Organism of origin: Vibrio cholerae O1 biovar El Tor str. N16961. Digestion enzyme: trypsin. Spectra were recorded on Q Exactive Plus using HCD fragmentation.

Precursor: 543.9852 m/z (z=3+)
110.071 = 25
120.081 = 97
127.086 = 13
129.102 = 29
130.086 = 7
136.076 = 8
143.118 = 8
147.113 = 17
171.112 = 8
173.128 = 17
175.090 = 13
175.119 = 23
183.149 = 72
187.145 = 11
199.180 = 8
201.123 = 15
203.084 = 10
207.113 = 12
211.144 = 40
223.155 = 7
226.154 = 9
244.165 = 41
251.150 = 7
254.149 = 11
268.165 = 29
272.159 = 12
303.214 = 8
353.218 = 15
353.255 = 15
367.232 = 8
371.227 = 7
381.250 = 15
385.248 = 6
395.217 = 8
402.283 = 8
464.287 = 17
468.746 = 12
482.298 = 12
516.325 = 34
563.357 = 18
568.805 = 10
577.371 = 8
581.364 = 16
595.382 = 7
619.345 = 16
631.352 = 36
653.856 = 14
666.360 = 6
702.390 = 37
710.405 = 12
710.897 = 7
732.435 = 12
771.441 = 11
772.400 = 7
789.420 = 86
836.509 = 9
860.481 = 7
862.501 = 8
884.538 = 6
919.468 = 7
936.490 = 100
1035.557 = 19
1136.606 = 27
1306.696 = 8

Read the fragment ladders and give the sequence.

With m/z 543.9852 and charge 3+, the precursor has a neutral mass of 1628.934 Da.

From the C-terminus, the y series, with water plus one proton (19.018) as its origin:
y1 175.119: +156.101 = R
y2 303.214: +128.095 = K
y3 402.283: +99.069 = V
y4 516.325: +114.042 = N
y5 631.352: +115.027 = D
y6 702.390: +71.038 = A
y7 789.420: +87.030 = S
y8 936.490: +147.070 = F
y9 1035.557: +99.067 = V
y10 1136.606: +101.049 = T
What remains between the final y ion and the whole peptide (MH+)? 493.34 = an open gap

Reading the b ions from the N-terminus, with a proton (1.007) as the start:
b2 211.144: +210.137 = a gap that could be L/I + P
b4 381.250: +170.106 = a gap that could be A + V, or G + L/I
b6 595.382: +214.132 = a gap that could be L/I + T

Joining the ladders at b 381.250 and y 1136.606: 113.09 = L/I

Putting the steps together: {210.137}{170.106}LTVFSADNVKR. This is not a full sequence. L is written for L/I.

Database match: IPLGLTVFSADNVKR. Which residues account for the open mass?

IP weighs 210.137, for the gap of 210.137.
LG weighs 170.106, for the gap of 170.106.
Total: 1628.925 Da calculated, 1628.934 Da from the precursor.

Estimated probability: 99%
Peak assignments:
* 120.081 = immonium F
* 143.118 = int(LG-CO)
* 171.112 = int(LG)
* 173.128 = int(TV-CO)
* 175.119 = y1
* 183.149 = a2
* 201.123 = int(TV)
* 211.144 = b2
* 254.149 = int(GLT-H2O)
* 268.165 = int(PLG)
* 272.159 = int(GLT)
* 303.214 = y2
* 353.255 = a4
* 371.227 = int(GLTV)
* 381.250 = b4
* 395.217 = y7++
* 402.283 = y3
* 468.746 = y8++
* 482.298 = int(PLGLT)
* 516.325 = y4
* 568.805 = y10++
* 577.371 = b6-H2O
* 581.364 = int(PLGLTV)
* 595.382 = b6
* 631.352 = y5
* 653.856 = y12++
* 702.390 = y6
* 710.405 = y13++
* 772.400 = y7-NH3
* 789.420 = y7
* 919.468 = y8-NH3
* 936.490 = y8
* 1035.557 = y9
* 1136.606 = y10